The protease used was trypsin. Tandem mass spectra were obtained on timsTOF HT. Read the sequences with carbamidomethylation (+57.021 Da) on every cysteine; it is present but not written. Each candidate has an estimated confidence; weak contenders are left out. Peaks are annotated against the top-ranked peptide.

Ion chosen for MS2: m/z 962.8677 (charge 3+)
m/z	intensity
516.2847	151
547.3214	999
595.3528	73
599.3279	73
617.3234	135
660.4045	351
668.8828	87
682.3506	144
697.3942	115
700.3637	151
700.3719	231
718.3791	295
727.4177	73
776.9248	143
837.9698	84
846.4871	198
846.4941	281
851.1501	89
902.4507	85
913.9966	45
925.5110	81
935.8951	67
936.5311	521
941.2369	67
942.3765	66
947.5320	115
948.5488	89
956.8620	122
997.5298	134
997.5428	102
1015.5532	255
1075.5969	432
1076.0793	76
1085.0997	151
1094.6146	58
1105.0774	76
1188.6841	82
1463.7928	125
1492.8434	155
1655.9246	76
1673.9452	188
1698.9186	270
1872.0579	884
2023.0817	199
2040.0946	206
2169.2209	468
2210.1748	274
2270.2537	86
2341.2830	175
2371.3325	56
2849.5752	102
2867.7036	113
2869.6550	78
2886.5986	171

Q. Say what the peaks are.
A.
- 547.3214: y5
- 1872.0579: y16
- 936.5311: y16++
- 2169.2209: y19
- 1075.5969: y9
- 660.4045: y6
- 718.3791: b7
- 2210.1748: b20-NH3
- 1698.9186: b16
- 1015.5532: b10
- 2023.0817: b19-H2O
- 846.4871: y7
- 1673.9452: y14
- 2886.5986: precursor
- 516.2847: b5
- 1085.0997: y19++
- 700.3637: b7-H2O
- 617.3234: b6
- 997.5298: b10-H2O
- 1463.7928: y12
- 956.8620: precursor-H2O+++
- 947.5320: y8
- 2270.2537: y20
- 902.4507: b9
- 1188.6841: y10
- 1655.9246: y14-H2O
- 599.3279: b6-H2O
- 727.4177: int. PIQFLQ
- 2371.3325: y21

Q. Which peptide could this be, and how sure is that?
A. FTAPVTTPSIPTPIQFLQTWLPGFVK (0.99)